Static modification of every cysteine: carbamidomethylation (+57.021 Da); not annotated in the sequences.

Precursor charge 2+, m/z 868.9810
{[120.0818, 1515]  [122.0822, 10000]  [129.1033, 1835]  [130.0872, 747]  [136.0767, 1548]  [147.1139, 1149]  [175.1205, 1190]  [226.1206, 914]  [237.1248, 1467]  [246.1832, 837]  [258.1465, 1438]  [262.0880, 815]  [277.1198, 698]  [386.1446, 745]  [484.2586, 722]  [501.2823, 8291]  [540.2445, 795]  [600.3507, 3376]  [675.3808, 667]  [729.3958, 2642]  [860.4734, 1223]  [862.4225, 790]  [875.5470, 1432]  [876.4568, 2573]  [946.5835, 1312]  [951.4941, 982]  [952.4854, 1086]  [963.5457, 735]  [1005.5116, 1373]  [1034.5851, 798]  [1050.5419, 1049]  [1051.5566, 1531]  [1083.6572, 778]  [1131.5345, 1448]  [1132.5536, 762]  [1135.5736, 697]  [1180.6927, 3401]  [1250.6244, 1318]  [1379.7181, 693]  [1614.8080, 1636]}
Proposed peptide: SAVANNPHAAFGLQLVK (probable)
Calculated monoisotopic mass: 1735.9370 Da
Error: +6.0 ppm
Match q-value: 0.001
Protein match: Putative vitellogenin-2 (A0A4D5RGL4)
Taxon: Ixodes scapularis
Measured neutral mass: 1735.947 Da
Specificity: one end was not made by the enzyme
Residues the ladder does not order: S1-V3, A4-N6, P7-H8, A10-L15
Fragment ions:
120.0818 → imm F
129.1033 → y1-H2O
130.0872 → y1-NH3
147.1139 → y1
246.1832 → y2
258.1465 → b3
540.2445 → b6-NH3
860.4734 → parent-NH3++
862.4225 → b9
875.5470 → y8
946.5835 → y9
1180.6927 → y11

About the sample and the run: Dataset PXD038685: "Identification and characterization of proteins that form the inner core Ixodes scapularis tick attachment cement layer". Species listed for the study: Ixodes scapularis and Oryctolagus cuniculus. Recorded for this sample: extract: urea protein extract, trypsin digest. The digestion used trypsin. Mass spectrometer: Q Exactive HF.